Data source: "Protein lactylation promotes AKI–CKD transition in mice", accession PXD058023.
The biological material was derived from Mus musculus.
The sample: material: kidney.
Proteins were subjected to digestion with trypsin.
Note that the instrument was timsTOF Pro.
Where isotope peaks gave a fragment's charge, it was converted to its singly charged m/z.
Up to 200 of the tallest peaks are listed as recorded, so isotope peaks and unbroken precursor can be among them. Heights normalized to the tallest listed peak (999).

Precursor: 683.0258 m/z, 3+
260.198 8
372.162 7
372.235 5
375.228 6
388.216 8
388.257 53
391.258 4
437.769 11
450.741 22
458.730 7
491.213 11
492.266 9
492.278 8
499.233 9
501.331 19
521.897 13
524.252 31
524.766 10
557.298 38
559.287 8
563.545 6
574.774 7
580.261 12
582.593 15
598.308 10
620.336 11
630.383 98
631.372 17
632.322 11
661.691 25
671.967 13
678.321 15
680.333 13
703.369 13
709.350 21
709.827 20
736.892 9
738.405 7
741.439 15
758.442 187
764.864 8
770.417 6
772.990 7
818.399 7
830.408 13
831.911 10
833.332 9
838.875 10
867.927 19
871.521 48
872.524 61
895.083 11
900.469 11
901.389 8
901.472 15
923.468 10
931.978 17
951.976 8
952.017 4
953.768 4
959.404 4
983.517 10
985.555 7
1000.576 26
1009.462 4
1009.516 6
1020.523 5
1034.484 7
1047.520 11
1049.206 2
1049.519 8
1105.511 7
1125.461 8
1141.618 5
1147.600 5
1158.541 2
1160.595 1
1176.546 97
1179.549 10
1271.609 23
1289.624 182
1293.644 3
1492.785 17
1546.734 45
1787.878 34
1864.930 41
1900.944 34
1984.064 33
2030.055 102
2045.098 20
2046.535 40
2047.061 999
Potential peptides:
  ALKDEEK[hydroxyisobutyryl]M[Oxidation]ELQEIQLK, strong, 85%
PTMs: hydroxyisobutyrylation on K7 and oxidation on M8
Chemical formula: C88H151N21O32S
Share of listed intensity explained: 73%
Measured neutral mass: 2046.056 Da
Fragment assignments: 260.20 = y2; 388.26 = y3; 450.74 = b7 2+; 492.28 = y8-NH3 2+; 501.33 = y4; 524.25 = b8 2+; 557.30 = b5; 580.26 = b9-NH3 2+; 630.38 = y5; 661.69 = parent-CH4SO 3+; 709.35 = b11 2+; 736.89 = y11-H2O 2+; 758.44 = y6; 764.86 = b12-H2O 2+; 830.41 = b13 2+; 867.93 = y13 2+; 871.52 = y7; 900.47 = b7; 923.47 = y14-NH3 2+; 931.98 = y14 2+; 1000.58 = y8; 1047.52 = b8; 1147.60 = y9; 1158.54 = b9-H2O; 1176.55 = b9; 1271.61 = b10-H2O; 1289.62 = b10; 1546.73 = b12; 1787.88 = b14; 1900.94 = b15; 2047.06 = parent